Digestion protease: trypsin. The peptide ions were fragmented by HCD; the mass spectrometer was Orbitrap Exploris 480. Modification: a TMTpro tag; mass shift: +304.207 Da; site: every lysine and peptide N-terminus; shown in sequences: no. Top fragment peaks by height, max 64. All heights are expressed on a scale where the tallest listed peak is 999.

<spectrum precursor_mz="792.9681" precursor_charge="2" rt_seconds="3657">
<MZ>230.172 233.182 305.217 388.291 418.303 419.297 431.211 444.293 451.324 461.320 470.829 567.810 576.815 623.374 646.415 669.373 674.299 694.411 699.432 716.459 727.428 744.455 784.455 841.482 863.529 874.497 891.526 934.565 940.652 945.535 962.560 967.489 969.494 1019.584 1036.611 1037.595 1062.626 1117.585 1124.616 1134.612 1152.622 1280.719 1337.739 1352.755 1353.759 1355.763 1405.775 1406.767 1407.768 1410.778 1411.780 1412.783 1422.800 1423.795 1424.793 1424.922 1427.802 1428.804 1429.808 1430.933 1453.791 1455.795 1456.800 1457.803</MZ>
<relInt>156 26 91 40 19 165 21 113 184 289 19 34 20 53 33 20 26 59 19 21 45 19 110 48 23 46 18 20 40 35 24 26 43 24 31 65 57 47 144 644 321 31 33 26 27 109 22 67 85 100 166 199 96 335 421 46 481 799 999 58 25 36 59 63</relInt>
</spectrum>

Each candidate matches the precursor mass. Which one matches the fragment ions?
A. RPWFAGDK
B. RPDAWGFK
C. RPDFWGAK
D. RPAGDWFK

Candidate A, RPWFAGDK. The counts of b and y ions that match are 12 for A, 6 for B, 5 for C and 6 for D.

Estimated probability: 99%
Peak labels:
| m/z | ion |
|---|---|
| 305.217 | cleaved tag |
| 431.211 | internal-PWF |
| 451.324 | y1+ |
| 461.320 | b1+ |
| 567.810 | b7++ |
| 623.374 | y3+ |
| 674.299 | internal-PWFAGD |
| 694.411 | y4+ |
| 716.459 | a3+ |
| 727.428 | b3-NH3+ |
| 744.455 | b3+ |
| 784.455 | precursor-NH3++ |
| 841.482 | y5+ |
| 863.529 | a4+ |
| 874.497 | b4-NH3+ |
| 891.526 | b4+ |
| 934.565 | a5+ |
| 945.535 | b5-NH3+ |
| 962.560 | b5+ |
| 1019.584 | b6+ |
| 1117.585 | b7-NH3+ |
| 1124.616 | y7+ |
| 1134.612 | b7+ |